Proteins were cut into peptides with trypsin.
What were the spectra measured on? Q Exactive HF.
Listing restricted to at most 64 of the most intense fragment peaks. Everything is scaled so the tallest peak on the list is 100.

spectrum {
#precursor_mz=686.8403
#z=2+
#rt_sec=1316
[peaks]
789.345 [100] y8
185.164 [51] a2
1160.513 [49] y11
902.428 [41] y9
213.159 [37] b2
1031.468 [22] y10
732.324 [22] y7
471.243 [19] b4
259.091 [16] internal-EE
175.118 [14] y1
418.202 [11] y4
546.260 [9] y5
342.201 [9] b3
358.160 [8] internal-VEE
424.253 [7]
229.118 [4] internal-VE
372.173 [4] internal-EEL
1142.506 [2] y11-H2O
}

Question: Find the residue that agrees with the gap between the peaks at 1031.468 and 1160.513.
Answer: The spacing of 129.045 matches glutamate (E), whose residue mass is 129.043.

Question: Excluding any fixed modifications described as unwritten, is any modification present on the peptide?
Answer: No.

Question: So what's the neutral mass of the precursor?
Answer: (m/z − 1.00728) × 2 = 1371.666 Da.

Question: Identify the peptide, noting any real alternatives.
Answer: IVEELGGEQGADR, 99%

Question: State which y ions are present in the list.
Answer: y1, y4, y5, y7, y8, y9, y10 and y11.